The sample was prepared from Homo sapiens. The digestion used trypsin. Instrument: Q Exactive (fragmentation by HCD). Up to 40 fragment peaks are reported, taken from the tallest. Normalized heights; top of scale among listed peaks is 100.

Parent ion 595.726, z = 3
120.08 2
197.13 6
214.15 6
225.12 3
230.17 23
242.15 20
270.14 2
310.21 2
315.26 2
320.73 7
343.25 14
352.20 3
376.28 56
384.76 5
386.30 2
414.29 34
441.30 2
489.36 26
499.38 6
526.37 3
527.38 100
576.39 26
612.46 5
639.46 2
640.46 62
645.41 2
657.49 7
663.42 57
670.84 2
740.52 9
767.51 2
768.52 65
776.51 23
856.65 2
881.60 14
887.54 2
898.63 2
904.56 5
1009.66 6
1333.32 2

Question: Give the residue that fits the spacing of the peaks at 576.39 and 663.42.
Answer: Observed 87.03, residue mass 87.03, matched to serine (S).

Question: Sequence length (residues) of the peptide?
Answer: The peptide has 12 residues.

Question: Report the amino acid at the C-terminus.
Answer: K = lysine.

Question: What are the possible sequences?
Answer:
* [TMT6plex]-LALIQLQISSIK[TMT6plex] 99%

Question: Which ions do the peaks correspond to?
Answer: int. IQ-CO (214.15), intact tag (230.17), int. IQ (242.15), a1 (315.26), b1 (343.25), y1 (376.28), a2 (386.30), b2 (414.29), y2 (489.36), a3 (499.38), b3 (527.38), y3 (576.39), a4 (612.46), b4 (640.46), y4-H2O (645.41), y4 (663.42), a5 (740.52), b5 (768.52), y5 (776.51), b6 (881.60), y6-NH3 (887.54), y6 (904.56), b7 (1009.66)

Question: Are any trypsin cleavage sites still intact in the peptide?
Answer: Missed cleavages: none.

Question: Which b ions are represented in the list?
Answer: b1, b2, b3, b4, b5, b6 and b7.